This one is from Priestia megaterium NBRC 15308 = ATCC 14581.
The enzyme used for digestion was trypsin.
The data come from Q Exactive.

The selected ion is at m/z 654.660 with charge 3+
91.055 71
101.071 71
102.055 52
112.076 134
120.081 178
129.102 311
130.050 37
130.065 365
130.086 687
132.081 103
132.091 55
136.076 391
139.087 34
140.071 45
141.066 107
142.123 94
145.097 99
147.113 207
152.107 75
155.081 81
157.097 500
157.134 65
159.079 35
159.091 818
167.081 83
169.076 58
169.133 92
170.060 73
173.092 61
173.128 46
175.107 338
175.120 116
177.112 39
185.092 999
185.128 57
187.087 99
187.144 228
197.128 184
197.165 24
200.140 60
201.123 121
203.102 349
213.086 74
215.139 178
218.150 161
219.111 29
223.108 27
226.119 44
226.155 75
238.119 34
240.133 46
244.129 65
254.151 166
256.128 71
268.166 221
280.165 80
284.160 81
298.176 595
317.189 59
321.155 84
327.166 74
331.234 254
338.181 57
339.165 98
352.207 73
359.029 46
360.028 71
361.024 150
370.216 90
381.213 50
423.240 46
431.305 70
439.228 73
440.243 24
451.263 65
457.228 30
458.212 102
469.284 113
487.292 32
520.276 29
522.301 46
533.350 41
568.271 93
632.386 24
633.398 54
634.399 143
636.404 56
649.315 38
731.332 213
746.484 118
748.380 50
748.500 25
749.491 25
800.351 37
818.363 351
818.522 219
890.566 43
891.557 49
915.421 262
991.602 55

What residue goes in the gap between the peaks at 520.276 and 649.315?
The two peaks differ by 129.039; this matches glutamate (E), residue mass 129.043.

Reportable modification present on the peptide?
Nope.

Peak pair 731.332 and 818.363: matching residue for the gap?
With a residue mass of 87.032, serine (S) matches the gap of 87.031.

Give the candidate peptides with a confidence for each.
KYDIEVWIPSYETYR, 0.99

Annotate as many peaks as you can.
102.055 = imm(E), 136.076 = imm(Y), 159.091 = imm(W), 175.120 = y1, 280.165 = int(IPS-H2O), 298.176 = int(IPS), 321.155 = y2-NH3, 338.181 = y2, 439.228 = y3, 457.228 = int(DIEV), 458.212 = y7 2+, 520.276 = b4, 568.271 = y4, 649.315 = b5, 731.332 = y5, 748.380 = b6, 800.351 = y6-H2O, 818.363 = y6, 915.421 = y7

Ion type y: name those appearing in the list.
y1, y2, y3, y4, y5, y6 and y7.

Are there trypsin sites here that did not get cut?
After K1; 1 in total.

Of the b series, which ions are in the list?
b4, b5 and b6.

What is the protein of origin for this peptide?
Serine--tRNA ligase (serS, A0A0B6AWZ1), residues 334 to 348.